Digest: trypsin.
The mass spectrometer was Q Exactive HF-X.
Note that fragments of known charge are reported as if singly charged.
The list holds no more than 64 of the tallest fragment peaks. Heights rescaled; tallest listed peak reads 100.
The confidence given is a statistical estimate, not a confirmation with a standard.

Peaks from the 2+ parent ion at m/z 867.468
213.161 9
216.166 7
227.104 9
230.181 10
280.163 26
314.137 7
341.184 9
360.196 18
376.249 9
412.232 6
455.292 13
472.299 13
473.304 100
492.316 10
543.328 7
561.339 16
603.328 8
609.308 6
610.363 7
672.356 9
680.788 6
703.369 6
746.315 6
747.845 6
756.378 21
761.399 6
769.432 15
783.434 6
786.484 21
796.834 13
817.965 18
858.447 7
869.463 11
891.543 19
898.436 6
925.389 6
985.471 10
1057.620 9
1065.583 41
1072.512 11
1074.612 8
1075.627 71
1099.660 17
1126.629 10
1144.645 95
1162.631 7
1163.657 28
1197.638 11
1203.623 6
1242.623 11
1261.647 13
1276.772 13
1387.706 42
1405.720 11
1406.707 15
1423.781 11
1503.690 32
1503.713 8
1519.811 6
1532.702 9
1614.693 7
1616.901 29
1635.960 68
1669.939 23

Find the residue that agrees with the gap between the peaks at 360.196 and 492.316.
It works out to 132.120, which fits lysine (K) with a SILAC label (residue mass 132.120).

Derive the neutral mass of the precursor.
Take the m/z, subtract 1.00728, multiply what remains by 2, and you get 1732.921 Da.

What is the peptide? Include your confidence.
* VLM(ox)K(+4)S(ph)PSPALHPPQK(+4) | 99%

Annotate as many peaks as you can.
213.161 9 b2
216.166 7 ?
227.104 9 ?
230.181 10 ?
280.163 26 int M(ox)K(+4)
314.137 7 ?
341.184 9 ?
360.196 18 b3
376.249 9 y3
412.232 6 ?
455.292 13 y4-H2O
472.299 13 ?
473.304 100 y4
492.316 10 b4
543.328 7 ?
561.339 16 b5-H3PO4
603.328 8 int PSPALH
609.308 6 ?
610.363 7 y5
672.356 9 ?
680.788 6 ?
703.369 6 ?
746.315 6 ?
747.845 6 ?
756.378 21 b6
761.399 6 y13++
769.432 15 ?
783.434 6 ?
786.484 21 ?
796.834 13 ?
817.965 18 ?
858.447 7 ?
869.463 11 ?
891.543 19 y8
898.436 6 ?
925.389 6 ?
985.471 10 ?
1057.620 9 y10-H2O
1065.583 41 ?
1072.512 11 ?
1074.612 8 ?
1075.627 71 y10
1099.660 17 ?
1126.629 10 ?
1144.645 95 y11-H3PO4
1162.631 7 ?
1163.657 28 b11-H3PO4
1197.638 11 b11-CH4SO
1203.623 6 ?
1242.623 11 y11
1261.647 13 b11
1276.772 13 y12-H3PO4
1387.706 42 ?
1405.720 11 ?
1406.707 15 ?
1423.781 11 y13-H3PO4
1503.690 32 ?
1503.713 8 ?
1519.811 6 b14-CH4SO
1532.702 9 ?
1614.693 7 ?
1616.901 29 ?
1635.960 68 ?
1669.939 23 ?